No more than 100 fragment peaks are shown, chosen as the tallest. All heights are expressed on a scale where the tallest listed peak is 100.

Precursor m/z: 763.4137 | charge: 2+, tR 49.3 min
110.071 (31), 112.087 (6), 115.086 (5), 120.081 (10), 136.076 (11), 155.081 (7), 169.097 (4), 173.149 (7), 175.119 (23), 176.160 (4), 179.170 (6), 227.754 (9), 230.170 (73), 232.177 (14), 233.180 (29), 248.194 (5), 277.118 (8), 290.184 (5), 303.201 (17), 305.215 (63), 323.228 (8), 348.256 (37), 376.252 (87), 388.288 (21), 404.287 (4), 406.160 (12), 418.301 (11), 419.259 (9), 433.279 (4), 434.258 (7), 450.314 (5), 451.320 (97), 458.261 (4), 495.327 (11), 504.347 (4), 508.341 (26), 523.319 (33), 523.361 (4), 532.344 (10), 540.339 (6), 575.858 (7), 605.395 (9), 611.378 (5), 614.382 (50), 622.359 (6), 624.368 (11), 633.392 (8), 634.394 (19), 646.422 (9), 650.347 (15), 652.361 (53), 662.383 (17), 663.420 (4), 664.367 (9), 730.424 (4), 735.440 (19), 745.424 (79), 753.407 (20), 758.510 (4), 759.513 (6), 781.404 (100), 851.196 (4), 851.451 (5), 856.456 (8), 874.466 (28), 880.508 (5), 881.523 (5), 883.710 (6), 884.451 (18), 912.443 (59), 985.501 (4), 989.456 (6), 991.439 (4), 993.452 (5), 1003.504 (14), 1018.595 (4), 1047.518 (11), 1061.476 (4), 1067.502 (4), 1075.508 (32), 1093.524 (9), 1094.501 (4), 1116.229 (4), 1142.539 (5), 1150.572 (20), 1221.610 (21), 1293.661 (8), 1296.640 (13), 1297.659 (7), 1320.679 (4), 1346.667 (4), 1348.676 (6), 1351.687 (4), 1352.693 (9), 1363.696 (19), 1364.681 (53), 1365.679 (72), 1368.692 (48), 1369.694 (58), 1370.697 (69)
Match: [TMTpro]-AFEEMYK[TMTpro]
Estimated probability: 99%
Modified residues: a TMTpro tag on the N-terminus and a TMTpro tag on K7; Monoisotopic mass: 1524.8143 Da; Matched intensity: 47%; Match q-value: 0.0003; Protein match: Tudor domain-containing protein 7 (TDRD7, Q8NHU6); Residues: 364-370; Species: Homo sapiens
Matched peaks: y1 451.320, y2 614.382, y3 745.424, y4 874.466, y5 1003.504, y6 1150.572, b1 376.252, b2 523.319, b3 652.361, b4 781.404, b5 912.443, b6 1075.508, y4-H2O 856.456, y5-H2O 985.501, a1 348.256, a2 495.327, a3 624.368, a4 753.407, a5 884.451, a6 1047.518, internal FE 277.118, internal FEE 406.160, imm(F) 120.081, imm(Y) 136.076, intact tag 305.215

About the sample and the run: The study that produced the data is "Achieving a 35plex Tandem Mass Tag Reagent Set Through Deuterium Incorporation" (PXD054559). Sample from Homo sapiens. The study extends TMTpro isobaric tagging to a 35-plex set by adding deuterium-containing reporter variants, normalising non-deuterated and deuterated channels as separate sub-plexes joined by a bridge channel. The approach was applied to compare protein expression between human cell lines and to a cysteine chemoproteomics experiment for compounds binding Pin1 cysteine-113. Sample conditions: material: cells. The peptides come from proteins digested with trypsin. The experiment used HCD for fragmentation.